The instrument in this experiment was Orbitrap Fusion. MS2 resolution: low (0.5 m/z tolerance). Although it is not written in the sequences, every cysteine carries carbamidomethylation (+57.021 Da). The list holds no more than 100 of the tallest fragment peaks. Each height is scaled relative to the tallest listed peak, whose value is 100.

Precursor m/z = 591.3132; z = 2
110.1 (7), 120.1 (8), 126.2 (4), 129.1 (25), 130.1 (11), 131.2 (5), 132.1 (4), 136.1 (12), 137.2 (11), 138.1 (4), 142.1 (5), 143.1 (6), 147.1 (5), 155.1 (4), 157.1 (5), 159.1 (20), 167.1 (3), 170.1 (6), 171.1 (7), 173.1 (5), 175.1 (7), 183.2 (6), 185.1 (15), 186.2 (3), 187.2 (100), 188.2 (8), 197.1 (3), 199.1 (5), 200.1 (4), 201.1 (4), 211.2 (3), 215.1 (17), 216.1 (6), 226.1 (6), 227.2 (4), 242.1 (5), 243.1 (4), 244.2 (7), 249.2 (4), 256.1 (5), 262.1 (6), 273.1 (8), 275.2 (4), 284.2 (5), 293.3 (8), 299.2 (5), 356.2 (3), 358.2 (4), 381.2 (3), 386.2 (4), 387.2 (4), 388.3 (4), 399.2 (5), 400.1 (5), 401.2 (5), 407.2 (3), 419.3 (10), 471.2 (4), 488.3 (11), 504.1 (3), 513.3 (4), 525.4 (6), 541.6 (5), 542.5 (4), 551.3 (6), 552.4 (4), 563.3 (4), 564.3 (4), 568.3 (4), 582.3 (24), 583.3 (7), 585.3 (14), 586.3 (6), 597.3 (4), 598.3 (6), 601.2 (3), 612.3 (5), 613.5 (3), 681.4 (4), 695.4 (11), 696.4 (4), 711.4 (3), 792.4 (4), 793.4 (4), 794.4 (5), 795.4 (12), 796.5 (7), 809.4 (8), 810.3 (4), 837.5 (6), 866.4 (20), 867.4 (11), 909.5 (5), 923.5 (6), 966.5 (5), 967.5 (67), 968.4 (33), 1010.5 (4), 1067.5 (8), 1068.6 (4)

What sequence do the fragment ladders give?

The precursor, m/z 591.3132 with charge state 2+, has neutral mass 1180.612 Da.

Stepping through the y ions from the C-terminus, beginning from water plus a proton (19.018):
y ion 185.1: +166.1 = residues left unassigned
y ion 256.1: +71.0 = A
y ion 419.3: +163.2 = Y
y ion 695.4: +276.1 = possibly E + F, or E + M(+15.99), or L/I + Y (order not shown)
y ion 809.4: +114.0 = N
y ion 866.4: +57.0 = G
y ion 967.5: +101.1 = T
Difference between MH+ and the last y ion: 214.1 = possibly D + V, or L/I + T (order not shown)

These steps get as far as [214.1 Da]TGN[276.1 Da]YA[166.1 Da], leaving the gaps open.

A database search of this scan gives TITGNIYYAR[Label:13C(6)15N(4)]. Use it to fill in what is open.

- TI: calculated 214.132, observed 214.1
- IY: calculated 276.147, observed 276.1
- R[Label:13C(6)15N(4)]: calculated 166.109, observed 166.1
Whole peptide: calculated 1180.612 Da, measured 1180.612.

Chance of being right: 0.99
Labelled peaks: y1 = 185.1 | y2 = 256.1 | y3 = 419.3 | y5 = 695.4 | y6 = 809.4 | y7 = 866.4 | y8 = 967.5 | b2 = 215.1 | y6-NH3 = 792.4 | b2-H2O = 197.1 | b8-NH3 = 909.5 | a2 = 187.2 | Y immonium = 136.1 | y5 13C = 696.4 | y6 13C = 810.3 | y7 13C = 867.4 | y8 13C = 968.4